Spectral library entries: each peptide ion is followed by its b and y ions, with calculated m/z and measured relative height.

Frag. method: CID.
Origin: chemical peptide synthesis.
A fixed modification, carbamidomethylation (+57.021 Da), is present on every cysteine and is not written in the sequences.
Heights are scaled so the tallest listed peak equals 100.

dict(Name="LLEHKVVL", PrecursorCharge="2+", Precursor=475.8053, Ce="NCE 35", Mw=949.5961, peak_list=[(227.175,15,"b2"),(231.170,8,"y2"),(356.218,3,"b3"),(360.724,4,"b6 2+"),(362.721,14,"y6 2+"),(410.258,100,"b7 2+"),(419.263,26,"y7 2+"),(458.334,13,"y4"),(493.277,3,"b4"),(595.393,15,"y5"),(621.372,4,"b5"),(720.440,19,"b6"),(724.435,27,"y6"),(819.509,9,"b7"),(837.519,2,"y7")])

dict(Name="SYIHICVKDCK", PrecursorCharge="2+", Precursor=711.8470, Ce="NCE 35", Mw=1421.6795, peak_list=[(251.103,25,"b2"),(307.143,73,"y2"),(325.171,1,"y5 2+"),(364.187,6,"b3"),(387.684,1,"b6 2+"),(405.186,3,"y6 2+"),(422.170,27,"y3"),(437.218,2,"b7 2+"),(461.728,16,"y7 2+"),(501.246,51,"b4"),(530.257,88,"y8 2+"),(550.265,21,"y4"),(558.779,3,"b9 2+"),(586.799,51,"y9 2+"),(614.330,54,"b5"),(638.794,19,"b10 2+"),(649.334,20,"y5"),(668.331,12,"y10 2+"),(774.360,21,"b6"),(809.364,92,"y6"),(873.429,34,"b7"),(922.448,73,"y7"),(1001.524,27,"b8"),(1059.507,54,"y8"),(1116.551,100,"b9"),(1172.591,9,"y9"),(1276.581,5,"b10")])

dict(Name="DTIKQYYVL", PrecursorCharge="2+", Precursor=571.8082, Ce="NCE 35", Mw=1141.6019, peak_list=[(217.082,2,"b2"),(231.170,14,"y2"),(330.166,2,"b3"),(394.234,6,"y3"),(456.727,45,"b7 2+"),(463.771,2,"y7 2+"),(506.261,100,"b8 2+"),(557.297,2,"y4"),(586.320,2,"b5"),(685.356,2,"y5"),(749.383,15,"b6"),(813.451,6,"y6"),(912.446,69,"b7"),(926.535,3,"y7"),(1011.515,27,"b8")])

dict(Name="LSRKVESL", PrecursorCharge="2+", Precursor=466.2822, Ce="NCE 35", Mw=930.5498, peak_list=[(201.123,8,"b2"),(219.134,21,"y2"),(292.698,3,"b5 2+"),(348.177,9,"y3"),(357.224,25,"b3"),(366.224,7,"y6 2+"),(400.735,63,"b7 2+"),(409.740,100,"y7 2+"),(485.319,9,"b4"),(575.340,3,"y5"),(584.388,25,"b5"),(713.430,44,"b6"),(731.441,6,"y6"),(800.462,7,"b7"),(818.473,8,"y7")])

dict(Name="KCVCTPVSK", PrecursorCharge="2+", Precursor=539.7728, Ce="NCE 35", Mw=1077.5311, peak_list=[(234.145,5,"y2"),(289.133,3,"b2"),(333.213,4,"y3"),(388.201,2,"b3"),(395.710,2,"y7 2+"),(423.204,2,"b7 2+"),(430.266,10,"y4"),(466.720,6,"b8 2+"),(475.725,10,"y8 2+"),(531.314,100,"y5"),(649.280,6,"b5"),(691.344,12,"y6"),(790.413,17,"y7"),(845.401,9,"b7"),(932.433,7,"b8"),(950.443,36,"y8")])

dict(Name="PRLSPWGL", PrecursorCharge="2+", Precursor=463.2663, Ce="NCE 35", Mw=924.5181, peak_list=[(132.102,2,"y1"),(189.123,30,"y2"),(254.161,8,"b2"),(367.245,15,"b3"),(369.208,8,"b6 2+"),(375.203,5,"y3"),(397.719,44,"b7 2+"),(454.277,100,"b4"),(472.255,30,"y4"),(551.330,1,"b5"),(559.287,13,"y5"),(672.372,3,"y6"),(737.409,71,"b6"),(794.431,28,"b7")])